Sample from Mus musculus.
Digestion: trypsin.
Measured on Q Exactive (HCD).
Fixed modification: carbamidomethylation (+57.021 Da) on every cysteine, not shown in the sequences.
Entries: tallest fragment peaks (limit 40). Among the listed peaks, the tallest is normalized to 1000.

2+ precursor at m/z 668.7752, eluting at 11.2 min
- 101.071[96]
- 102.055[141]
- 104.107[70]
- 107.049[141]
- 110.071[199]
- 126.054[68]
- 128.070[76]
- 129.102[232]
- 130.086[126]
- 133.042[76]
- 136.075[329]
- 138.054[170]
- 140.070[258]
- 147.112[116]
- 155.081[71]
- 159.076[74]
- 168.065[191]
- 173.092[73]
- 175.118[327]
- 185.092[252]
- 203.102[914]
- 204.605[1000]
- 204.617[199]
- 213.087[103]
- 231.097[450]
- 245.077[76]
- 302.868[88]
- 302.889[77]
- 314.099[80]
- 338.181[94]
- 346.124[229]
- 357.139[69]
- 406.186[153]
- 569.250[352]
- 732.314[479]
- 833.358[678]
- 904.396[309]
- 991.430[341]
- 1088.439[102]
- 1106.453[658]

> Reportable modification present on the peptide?
No, there is none to report.

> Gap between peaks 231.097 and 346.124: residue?
The observed gap, 115.027, agrees with the residue mass of aspartate (D), 115.027.

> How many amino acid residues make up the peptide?
Length: 11 residues.

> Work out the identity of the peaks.
102.055: imm. E, 133.042: imm. C(cam), 136.075: imm. Y, 155.081: int AT-H2O, 159.076: int SA, 173.092: int AT, 175.118: y1, 203.102: a2, 213.087: b2-H2O, 231.097: b2, 245.077: int ED, 346.124: b3, 406.186: y3, 569.250: y4, 732.314: y5, 833.358: y6, 904.396: y7, 991.430: y8, 1088.439: y9-H2O, 1106.453: y9

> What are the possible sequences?
TEDSATYYCAR - secure, 99%

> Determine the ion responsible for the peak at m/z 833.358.
Ion y6 is the peak at m/z 833.358: the last 6 residues (TYYCAR), charge 1+.